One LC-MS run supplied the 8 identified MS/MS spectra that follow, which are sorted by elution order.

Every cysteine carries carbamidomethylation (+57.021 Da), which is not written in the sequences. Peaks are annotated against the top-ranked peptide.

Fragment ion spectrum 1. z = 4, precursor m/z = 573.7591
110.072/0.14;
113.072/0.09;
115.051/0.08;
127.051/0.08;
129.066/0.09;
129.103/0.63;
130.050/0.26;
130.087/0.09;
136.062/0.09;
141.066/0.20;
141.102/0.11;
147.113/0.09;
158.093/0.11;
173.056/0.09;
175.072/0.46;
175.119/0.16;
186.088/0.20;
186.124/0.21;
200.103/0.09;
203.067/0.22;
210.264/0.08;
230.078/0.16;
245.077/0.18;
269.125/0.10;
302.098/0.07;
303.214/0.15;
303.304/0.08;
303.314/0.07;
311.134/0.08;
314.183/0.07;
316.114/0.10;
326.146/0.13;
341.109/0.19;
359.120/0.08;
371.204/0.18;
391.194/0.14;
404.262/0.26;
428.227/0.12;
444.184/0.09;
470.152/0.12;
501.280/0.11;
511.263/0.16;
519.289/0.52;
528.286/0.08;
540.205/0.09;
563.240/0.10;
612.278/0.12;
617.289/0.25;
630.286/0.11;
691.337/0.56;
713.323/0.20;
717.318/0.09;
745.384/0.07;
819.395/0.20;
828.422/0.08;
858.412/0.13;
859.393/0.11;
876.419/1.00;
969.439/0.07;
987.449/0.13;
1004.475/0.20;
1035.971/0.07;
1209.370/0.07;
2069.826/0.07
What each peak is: 147.113: y1 +K | 404.262: y3 +RT | 519.289: y4 +D | 691.337: y6 +GD | 819.395: y7 +Q | 876.419: y8 +G | 1004.475: y9 +Q | 717.318: y14^2 | 203.067: b2 +DS | 630.286: b8 | 859.393: b10 +TQ | 129.103: y1-H2O | 130.087: y1-NH3 | 501.280: y4-H2O | 617.289: y5-NH3 | 858.412: y8-H2O | 987.449: y9-NH3 | 612.278: b8-H2O | 713.323: b9-H2O | 175.072: a2 | 115.051: internal GG | 129.066: internal GA | 158.093: internal QG-CO | 173.056: internal GD | 186.088: internal QG | 186.124: internal GK | 200.103: internal AQ | 230.078: internal GGD | 245.077: internal DE | 302.098: internal GDE | 314.183: internal KGGA | 316.114: internal DEA | 359.120: internal GGDE | 444.184: internal GDDR
First choice: DSGKGGAGTQGGDEAQGQGDDRTK (90%)
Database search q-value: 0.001 | Precursor neutral mass: 2291.007 Da

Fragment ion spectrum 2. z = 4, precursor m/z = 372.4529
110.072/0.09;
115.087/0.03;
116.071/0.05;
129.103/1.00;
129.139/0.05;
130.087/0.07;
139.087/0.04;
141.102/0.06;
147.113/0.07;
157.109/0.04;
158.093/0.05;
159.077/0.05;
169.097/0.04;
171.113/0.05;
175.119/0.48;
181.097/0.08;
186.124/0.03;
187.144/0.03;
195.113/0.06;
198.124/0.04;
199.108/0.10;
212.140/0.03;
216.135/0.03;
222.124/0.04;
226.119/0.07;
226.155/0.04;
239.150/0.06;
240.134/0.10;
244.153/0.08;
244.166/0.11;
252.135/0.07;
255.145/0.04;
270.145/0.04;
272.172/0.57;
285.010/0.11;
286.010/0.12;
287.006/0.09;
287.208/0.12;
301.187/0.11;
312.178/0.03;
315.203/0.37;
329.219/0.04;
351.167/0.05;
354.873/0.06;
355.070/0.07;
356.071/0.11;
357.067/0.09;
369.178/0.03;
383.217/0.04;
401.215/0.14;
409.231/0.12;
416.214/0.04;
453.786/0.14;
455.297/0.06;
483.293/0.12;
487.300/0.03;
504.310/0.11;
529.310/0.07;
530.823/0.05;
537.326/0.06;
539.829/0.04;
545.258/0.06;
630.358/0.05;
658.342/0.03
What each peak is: 175.119: y1 +R | 272.172: y2 +P | 487.300: y4 +SK | 244.153: y4^2 | 157.109: y1-H2O | 158.093: y1-NH3 | 255.145: y2-NH3 | 239.150: b2-H2O | 240.134: b2-NH3 | 369.178: b3-NH3
First choice: QKEELKEDSKPR (90%)
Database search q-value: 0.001 | Precursor neutral mass: 1485.782 Da

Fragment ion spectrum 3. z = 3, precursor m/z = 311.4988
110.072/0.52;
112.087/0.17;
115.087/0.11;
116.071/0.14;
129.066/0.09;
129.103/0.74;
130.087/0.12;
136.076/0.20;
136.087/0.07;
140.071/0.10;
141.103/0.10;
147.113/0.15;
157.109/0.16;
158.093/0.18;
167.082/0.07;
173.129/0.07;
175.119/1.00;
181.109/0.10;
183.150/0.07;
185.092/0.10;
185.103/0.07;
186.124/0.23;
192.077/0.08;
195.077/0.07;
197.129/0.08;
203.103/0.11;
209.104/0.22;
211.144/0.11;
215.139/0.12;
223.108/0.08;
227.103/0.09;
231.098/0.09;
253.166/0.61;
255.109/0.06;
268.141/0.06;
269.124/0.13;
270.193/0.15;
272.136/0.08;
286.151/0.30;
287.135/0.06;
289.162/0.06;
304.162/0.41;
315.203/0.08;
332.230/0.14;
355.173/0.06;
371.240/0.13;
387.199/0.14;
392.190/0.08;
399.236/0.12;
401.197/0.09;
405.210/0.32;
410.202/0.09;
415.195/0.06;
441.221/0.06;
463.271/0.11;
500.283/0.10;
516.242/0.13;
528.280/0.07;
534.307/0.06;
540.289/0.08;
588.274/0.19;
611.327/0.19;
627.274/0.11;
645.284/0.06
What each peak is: 175.119: y1 +R | 304.162: y2 +E | 405.210: y3 +T | 410.202: y6^2 +REE | 270.193: b2 +LR | 399.236: b3 +E | 528.280: b4 +E | 157.109: y1-H2O | 158.093: y1-NH3 | 286.151: y2-H2O | 287.135: y2-NH3 | 387.199: y3-H2O | 516.242: y4-H2O | 645.284: y5-H2O | 401.197: y6-H2O^2 | 253.166: b2-NH3 | 371.240: a3 | 500.283: a4 | 203.103: internal ET-CO | 231.098: internal ET | 415.195: internal REE | 112.087: immonium R-NH3
First choice: LREETER (99%)
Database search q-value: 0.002 | Precursor neutral mass: 931.475 Da

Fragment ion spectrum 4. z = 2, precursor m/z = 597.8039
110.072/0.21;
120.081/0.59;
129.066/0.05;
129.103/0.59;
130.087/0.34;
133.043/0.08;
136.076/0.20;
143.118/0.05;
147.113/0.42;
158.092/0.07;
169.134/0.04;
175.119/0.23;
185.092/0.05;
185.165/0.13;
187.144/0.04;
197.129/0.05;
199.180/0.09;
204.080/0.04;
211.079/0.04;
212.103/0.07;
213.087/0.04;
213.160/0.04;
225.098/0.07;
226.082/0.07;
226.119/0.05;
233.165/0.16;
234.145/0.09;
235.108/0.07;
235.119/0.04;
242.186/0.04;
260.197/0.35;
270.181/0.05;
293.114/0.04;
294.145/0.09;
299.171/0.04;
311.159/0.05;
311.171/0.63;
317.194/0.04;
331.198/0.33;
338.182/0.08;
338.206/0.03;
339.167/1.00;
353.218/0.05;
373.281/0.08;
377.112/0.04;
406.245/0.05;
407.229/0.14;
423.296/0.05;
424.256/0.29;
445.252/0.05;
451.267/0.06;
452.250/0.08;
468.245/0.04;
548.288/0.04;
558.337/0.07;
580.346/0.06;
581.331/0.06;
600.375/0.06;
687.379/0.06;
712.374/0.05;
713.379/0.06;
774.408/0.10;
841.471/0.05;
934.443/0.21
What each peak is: 175.119: y1 +R | 317.194: y3 +AA | 445.252: y4 +Q | 558.337: y5 +L | 687.379: y6 +E | 774.408: y7 +S | 934.443: y8 +C | 158.092: y1-NH3 | 233.165: a2 | 120.081: immonium F | 133.043: immonium C(cam)
First choice: FLCSELQAAR (99%)
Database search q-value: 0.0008 | Precursor neutral mass: 1193.593 Da

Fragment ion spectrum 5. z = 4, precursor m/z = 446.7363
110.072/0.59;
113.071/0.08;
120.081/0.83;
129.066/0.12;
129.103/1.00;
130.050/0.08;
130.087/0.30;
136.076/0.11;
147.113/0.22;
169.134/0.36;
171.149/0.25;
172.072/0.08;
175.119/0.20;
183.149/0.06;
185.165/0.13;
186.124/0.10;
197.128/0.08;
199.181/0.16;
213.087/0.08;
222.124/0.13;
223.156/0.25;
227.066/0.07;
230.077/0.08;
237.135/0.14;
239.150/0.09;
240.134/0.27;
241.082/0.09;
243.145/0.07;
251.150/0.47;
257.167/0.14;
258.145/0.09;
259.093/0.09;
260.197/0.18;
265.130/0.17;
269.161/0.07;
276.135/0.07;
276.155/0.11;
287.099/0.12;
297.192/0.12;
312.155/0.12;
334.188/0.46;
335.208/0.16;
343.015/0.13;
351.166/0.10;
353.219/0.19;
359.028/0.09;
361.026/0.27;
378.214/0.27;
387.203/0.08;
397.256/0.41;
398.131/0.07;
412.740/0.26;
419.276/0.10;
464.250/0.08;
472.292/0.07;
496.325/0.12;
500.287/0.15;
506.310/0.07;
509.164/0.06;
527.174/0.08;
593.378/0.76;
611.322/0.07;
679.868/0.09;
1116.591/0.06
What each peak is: 147.113: y1 +K | 260.197: y2 +L | 397.256: y3 +H | 496.325: y4 +V | 593.378: y5 +P | 297.192: y5^2 | 129.103: y1-H2O | 130.087: y1-NH3 | 239.150: b2-H2O | 240.134: b2-NH3 | 120.081: b2-H2O^2 | 353.219: b3-NH3 | 500.287: b4-NH3 | 287.099: internal DNG | 334.188: internal PVH | 110.072: immonium H
First choice: QKLFQEDNGMPVHLK (90%)
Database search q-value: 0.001 | Precursor neutral mass: 1782.916 Da

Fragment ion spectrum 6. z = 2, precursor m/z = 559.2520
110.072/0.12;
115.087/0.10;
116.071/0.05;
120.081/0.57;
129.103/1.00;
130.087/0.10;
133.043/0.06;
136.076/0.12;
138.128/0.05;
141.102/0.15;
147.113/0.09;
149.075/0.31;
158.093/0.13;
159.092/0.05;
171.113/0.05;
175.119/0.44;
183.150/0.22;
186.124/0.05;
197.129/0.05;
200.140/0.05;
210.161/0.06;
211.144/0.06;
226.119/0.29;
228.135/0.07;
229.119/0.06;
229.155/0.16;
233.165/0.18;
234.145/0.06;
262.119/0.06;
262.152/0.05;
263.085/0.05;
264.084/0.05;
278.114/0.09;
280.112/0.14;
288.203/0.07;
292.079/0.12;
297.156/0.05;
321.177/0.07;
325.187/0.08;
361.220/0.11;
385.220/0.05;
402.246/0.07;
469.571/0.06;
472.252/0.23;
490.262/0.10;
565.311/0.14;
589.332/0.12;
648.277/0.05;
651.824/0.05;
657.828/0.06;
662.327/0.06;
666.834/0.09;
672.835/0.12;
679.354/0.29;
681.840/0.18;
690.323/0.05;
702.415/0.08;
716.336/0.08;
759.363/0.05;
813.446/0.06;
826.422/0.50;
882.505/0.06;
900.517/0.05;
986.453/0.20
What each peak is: 175.119: y1 +R | 288.203: y2 +I | 402.246: y3 +N | 565.311: y4 +Y | 679.354: y5 +N | 826.422: y6 +F | 986.453: y7 +C | 292.079: b2 +MC | 158.093: y1-NH3 | 385.220: y3-NH3 | 662.327: y5-NH3 | 264.084: a2 | 120.081: immonium F | 133.043: immonium C(cam) | 136.076: immonium Y
First choice: MCFNYNIR (99%)
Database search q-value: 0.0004 | Precursor neutral mass: 1116.489 Da

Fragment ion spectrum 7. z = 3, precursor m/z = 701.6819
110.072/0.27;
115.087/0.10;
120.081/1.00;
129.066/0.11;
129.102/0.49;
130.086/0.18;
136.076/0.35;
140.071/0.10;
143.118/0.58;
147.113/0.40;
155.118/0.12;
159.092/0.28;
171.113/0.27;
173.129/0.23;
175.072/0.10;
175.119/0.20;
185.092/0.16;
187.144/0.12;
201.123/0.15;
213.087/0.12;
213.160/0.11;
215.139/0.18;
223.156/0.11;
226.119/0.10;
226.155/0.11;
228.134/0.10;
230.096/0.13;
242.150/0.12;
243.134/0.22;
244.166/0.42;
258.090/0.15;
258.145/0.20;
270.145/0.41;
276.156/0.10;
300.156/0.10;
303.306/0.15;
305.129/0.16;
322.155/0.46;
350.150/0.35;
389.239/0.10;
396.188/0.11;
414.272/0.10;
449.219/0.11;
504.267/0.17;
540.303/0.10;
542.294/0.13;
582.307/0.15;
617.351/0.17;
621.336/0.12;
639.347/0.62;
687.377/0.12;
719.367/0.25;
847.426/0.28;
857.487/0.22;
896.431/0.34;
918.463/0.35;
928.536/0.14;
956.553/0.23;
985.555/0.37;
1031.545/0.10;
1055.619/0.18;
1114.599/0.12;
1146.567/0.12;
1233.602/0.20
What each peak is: 147.113: y1 +K | 244.166: y2 +P | 542.294: y5 +PNS | 639.347: y6 +P | 896.431: y8 +PC | 129.102: y1-H2O | 130.086: y1-NH3 | 226.155: y2-H2O | 621.336: y6-H2O | 396.188: internal PPNS | 120.081: immonium F
First choice: IKEEDFLGQFPCPPNSPK (90%)
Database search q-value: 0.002 | Precursor neutral mass: 2102.024 Da
Probable co-eluting peptide: SSLEGPTILDIEK, 2+, precursor 701.38. Ions: 175.072: b2 | 276.156: y2 | 389.239: y3 | 504.267: y4 | 617.351: y5 | 928.536: y8 | 985.555: y9 | 1114.599: y10

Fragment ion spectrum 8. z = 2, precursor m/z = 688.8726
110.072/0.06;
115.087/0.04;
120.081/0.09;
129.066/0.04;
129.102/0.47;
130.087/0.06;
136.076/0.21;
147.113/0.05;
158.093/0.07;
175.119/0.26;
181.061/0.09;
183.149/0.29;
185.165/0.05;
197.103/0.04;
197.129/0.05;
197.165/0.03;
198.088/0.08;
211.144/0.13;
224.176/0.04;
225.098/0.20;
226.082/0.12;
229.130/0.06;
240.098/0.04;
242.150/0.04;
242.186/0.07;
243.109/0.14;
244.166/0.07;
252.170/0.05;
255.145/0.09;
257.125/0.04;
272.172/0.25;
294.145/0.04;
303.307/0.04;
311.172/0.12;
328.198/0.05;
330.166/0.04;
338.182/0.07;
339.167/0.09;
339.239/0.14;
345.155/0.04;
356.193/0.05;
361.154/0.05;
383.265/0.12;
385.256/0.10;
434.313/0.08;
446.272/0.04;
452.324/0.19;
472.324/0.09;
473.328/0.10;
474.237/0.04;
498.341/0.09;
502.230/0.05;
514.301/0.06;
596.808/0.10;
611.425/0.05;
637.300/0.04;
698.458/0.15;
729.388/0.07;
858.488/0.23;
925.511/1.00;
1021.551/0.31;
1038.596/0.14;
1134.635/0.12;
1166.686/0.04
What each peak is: 175.119: y1 +R | 272.172: y2 +P | 385.256: y3 +I | 498.341: y4 +I | 611.425: y5 +L | 698.458: y6 +S | 858.488: y7 +C | 1021.551: y8 +Y | 1134.635: y9 +I | 243.109: b2 +QN | 356.193: b3 +I | 158.093: y1-NH3 | 255.145: y2-NH3 | 225.098: b2-H2O | 226.082: b2-NH3 | 338.182: b3-H2O | 339.167: b3-NH3 | 502.230: b4-NH3 | 328.198: a3 | 361.154: internal CSL | 474.237: internal CSLI | 136.076: immonium Y
First choice: QNIYCSLIIPR (99%)
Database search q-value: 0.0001 | Precursor neutral mass: 1375.731 Da

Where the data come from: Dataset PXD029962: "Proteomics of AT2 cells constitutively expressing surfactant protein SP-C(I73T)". Material from Mus musculus was analysed. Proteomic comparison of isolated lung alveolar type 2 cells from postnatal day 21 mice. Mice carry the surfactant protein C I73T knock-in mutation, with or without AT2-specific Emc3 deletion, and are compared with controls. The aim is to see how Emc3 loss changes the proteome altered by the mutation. AT2 cells isolated, proteins extracted by MPLEx, reduced, alkylated, trypsin digested, C18 desalted; nanoLC (70 cm C18) on Q Exactive HF-X, data-dependent HCD, label-free. For digestion, trypsin was used. For these spectra the fragmentation method was HCD.